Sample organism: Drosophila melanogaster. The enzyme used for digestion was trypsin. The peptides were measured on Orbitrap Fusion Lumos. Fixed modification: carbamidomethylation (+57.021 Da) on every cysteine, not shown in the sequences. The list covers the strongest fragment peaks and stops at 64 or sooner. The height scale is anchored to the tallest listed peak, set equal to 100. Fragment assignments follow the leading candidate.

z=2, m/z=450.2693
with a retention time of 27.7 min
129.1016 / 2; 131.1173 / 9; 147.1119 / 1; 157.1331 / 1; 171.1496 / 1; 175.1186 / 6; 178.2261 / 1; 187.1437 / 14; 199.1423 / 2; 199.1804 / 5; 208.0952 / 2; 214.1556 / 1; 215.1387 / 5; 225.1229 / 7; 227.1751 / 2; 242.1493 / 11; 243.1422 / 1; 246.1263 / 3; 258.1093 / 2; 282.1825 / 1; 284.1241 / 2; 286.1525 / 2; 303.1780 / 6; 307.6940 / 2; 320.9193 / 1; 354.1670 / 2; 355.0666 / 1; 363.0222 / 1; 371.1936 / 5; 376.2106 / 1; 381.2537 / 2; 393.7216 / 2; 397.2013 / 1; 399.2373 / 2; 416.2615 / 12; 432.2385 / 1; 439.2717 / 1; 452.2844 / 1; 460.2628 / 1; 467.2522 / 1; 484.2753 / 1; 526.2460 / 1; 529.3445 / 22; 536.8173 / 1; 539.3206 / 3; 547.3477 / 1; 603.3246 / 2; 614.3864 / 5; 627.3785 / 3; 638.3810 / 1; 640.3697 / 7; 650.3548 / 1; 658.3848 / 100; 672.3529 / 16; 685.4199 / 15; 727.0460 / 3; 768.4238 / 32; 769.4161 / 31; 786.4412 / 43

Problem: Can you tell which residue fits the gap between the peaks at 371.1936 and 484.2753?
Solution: Measured gap 113.0817 versus residue mass 113.0841: a match to leucine or isoleucine (L/I).

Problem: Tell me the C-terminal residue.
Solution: Arginine [R].

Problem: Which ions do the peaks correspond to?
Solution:
mz,ion
175.1186,y1
303.1780,y2
416.2615,y3
529.3445,y4
658.3848,y5
786.4412,y6
393.7216,y6 2+
242.1493,b2
371.1936,b3
484.2753,b4
286.1525,y2-NH3
399.2373,y3-NH3
640.3697,y5-H2O
768.4238,y6-H2O
769.4161,y6-NH3
225.1229,b2-NH3
354.1670,b3-NH3
467.2522,b4-NH3
214.1556,a2
199.1804,int LL-CO
227.1751,int LL
258.1093,int QE

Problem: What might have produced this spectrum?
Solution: IQELLQR
ID confidence: 99%

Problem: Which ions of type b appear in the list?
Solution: b2, b3 and b4.